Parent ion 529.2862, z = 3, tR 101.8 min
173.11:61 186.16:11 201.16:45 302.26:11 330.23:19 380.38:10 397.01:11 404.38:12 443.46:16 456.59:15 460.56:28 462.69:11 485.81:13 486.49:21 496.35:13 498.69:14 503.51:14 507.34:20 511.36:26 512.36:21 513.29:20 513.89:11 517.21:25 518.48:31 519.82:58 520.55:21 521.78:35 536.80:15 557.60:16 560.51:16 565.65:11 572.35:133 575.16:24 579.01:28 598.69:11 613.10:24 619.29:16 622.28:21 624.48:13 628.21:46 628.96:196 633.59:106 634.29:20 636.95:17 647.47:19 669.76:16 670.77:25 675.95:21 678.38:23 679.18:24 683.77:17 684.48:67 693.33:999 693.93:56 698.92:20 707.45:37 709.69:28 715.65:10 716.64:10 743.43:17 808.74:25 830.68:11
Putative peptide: SLELGDYFK(+8)EQLK(+8), very strong
PTMs: a heavy SILAC label on K9 and a heavy SILAC label on K13; Molecular formula: C60[13C]12H112N12[15N]4O23; Backbone bonds with an ion: 4 of 12; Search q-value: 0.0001; Protein: Ornithine aminotransferase 2 (rocD2, P60297); Location: 312-324; Taxon: Staphylococcus aureus; Observed mass: 1584.837 Da
Explained peaks:
173.11 61 a(2)+
186.16 11 ?
201.16 45 b(2)+
302.26 11 ?
330.23 19 ?
380.38 10 ?
397.01 11 ?
404.38 12 ?
443.46 16 ?
456.59 15 ?
460.56 28 ?
462.69 11 ?
485.81 13 ?
486.49 21 y(7)++
496.35 13 ?
498.69 14 ?
503.51 14 ?
507.34 20 ?
511.36 26 ?
512.36 21 ?
513.29 20 ?
513.89 11 ?
517.21 25 ?
518.48 31 ?
519.82 58 ?
520.55 21 ?
521.78 35 ?
536.80 15 ?
557.60 16 ?
560.51 16 ?
565.65 11 ?
572.35 133 y(9)++
575.16 24 ?
579.01 28 ?
598.69 11 ?
613.10 24 ?
619.29 16 ?
622.28 21 ?
624.48 13 ?
628.21 46 ?
628.96 196 y(10)++
633.59 106 ?
634.29 20 ?
636.95 17 ?
647.47 19 ?
669.76 16 ?
670.77 25 ?
675.95 21 ?
678.38 23 ?
679.18 24 ?
683.77 17 ?
684.48 67 ?
693.33 999 y(11)++
693.93 56 ?
698.92 20 ?
707.45 37 ?
709.69 28 ?
715.65 10 ?
716.64 10 ?
743.43 17 ?
808.74 25 ?
830.68 11 ?

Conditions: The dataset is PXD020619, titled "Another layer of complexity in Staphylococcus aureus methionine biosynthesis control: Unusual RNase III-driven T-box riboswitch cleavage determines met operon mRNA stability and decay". Organism of origin: Staphylococcus aureus subsp. aureus str. Newman. Proteolytic enzyme: trypsin. Spectra were acquired by CID fragmentation. Low-resolution MS/MS; allow 0.5 m/z on fragment masses.